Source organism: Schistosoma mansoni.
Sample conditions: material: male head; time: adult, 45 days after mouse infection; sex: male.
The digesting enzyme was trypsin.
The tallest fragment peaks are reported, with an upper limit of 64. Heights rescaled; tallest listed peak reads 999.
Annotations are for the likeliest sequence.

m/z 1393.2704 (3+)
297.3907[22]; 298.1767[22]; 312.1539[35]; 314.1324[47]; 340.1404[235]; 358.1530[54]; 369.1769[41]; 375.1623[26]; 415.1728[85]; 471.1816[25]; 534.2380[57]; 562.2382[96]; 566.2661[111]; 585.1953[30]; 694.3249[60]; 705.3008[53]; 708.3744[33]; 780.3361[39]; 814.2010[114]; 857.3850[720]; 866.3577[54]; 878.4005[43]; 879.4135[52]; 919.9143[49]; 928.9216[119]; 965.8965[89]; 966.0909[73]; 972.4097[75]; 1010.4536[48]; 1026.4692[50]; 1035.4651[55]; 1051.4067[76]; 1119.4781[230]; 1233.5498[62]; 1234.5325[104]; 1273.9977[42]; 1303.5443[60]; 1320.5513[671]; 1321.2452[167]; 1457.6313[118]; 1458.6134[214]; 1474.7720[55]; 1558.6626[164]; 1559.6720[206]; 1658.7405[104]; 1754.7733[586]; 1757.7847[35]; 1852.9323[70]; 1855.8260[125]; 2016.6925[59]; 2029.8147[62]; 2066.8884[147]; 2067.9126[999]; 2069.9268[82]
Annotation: 298.18: internal TPV | 312.15: internal PVD | 314.13: internal PDT | 340.14: b3-18 | 358.15: b3 | 369.18: internal GPVD | 415.17: b4 | 562.24: b5 | 566.27: y5 | 694.32: y6 | 857.39: y7 | 919.91: y16-17^2 | 972.41: y8 | 1051.41: b10 | 1119.48: y9 | 1303.54: y11-17 | 1320.55: y11 | 1457.63: y12 | 1558.66: y13 | 1559.67: y13+i | 1754.77: y15 | 1855.83: y16 | 2067.91: y18
Best candidate: GYHGFTSDADM[Oxidation]LDASGTGPVDPDTPVTHSNFDYQGGNYR - 90%
PTMs: oxidation on M11
Mass error: +5.4 ppm
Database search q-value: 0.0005
Order not shown by the fragments: G1-H3, T6-D10, M11-D21, P22-D23, P25-V26, S29-N30, G35-R39